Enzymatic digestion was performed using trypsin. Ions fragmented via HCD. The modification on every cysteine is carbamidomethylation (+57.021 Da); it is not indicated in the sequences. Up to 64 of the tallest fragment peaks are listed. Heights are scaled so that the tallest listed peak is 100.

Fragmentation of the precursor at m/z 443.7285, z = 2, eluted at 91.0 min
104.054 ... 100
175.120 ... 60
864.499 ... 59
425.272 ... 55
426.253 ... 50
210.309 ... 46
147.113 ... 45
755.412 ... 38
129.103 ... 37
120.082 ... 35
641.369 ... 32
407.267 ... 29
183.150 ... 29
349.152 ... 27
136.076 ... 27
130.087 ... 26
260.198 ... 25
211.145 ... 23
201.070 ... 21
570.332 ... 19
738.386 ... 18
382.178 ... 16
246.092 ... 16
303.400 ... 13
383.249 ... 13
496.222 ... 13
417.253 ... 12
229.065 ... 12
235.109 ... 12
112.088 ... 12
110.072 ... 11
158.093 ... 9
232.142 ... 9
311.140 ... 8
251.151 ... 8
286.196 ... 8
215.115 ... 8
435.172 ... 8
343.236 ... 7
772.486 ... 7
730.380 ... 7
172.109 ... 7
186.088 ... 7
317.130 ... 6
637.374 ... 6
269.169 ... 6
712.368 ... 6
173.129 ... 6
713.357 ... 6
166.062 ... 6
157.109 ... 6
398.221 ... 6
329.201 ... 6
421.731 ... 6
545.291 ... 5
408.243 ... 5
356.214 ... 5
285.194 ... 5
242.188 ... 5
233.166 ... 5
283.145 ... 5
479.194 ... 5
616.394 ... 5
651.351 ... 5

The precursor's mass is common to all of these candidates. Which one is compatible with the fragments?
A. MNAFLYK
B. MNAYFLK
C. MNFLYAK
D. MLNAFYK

B: MNAYFLK. Series b and y, matched ions: 6 for A, 8 for B, 4 for C and 2 for D.

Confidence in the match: secure, 99%
Annotation:
104.054 → Imm-M
120.082 → Imm-F
129.103 → y1-H2O
130.087 → y1-NH3
136.076 → Imm-Y
147.113 → y1
229.065 → b2-NH3
242.188 → y2-H2O
246.092 → b2
260.198 → y2
317.130 → b3
349.152 → internal-NAY
382.178 → internal-AYF
407.267 → y3
496.222 → internal-NAYF
570.332 → y4
641.369 → y5
738.386 → y6-NH3
755.412 → y6
Probably co-isolated: IHFFPVK/2 at m/z 444.26, with b2 251.151, y3 343.236, b3 398.221, b4 545.291, y5 637.374